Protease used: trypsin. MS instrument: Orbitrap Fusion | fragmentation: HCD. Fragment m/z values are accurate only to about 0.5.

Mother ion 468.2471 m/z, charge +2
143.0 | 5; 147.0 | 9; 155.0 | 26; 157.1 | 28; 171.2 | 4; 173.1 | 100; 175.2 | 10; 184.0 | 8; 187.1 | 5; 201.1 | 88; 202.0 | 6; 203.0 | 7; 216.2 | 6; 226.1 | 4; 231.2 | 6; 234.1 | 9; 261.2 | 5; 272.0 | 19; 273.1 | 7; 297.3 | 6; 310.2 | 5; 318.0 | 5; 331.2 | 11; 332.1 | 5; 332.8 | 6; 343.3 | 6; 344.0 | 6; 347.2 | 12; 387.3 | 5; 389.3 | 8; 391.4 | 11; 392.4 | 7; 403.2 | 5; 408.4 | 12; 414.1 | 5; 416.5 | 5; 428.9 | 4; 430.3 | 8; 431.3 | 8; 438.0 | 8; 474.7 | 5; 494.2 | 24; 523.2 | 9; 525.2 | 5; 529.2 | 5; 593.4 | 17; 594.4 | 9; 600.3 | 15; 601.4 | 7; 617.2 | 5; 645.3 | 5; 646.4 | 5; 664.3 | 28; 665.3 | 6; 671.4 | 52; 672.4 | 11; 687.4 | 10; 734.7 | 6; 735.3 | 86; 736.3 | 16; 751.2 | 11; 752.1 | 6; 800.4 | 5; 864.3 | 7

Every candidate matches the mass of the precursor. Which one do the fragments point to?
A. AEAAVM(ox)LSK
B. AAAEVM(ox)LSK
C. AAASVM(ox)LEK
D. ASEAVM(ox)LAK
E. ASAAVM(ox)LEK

AEAAVM(ox)LSK, listed as A.

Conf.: very high
Peak annotations:
147.0 y1
234.1 y2
347.2 y3
494.2 y4
593.4 y5
664.3 y6
735.3 y7
864.3 y8
201.1 b2
272.0 b3
216.2 y2-H2O
173.1 a2
665.3 y6 isotope
736.3 y7 isotope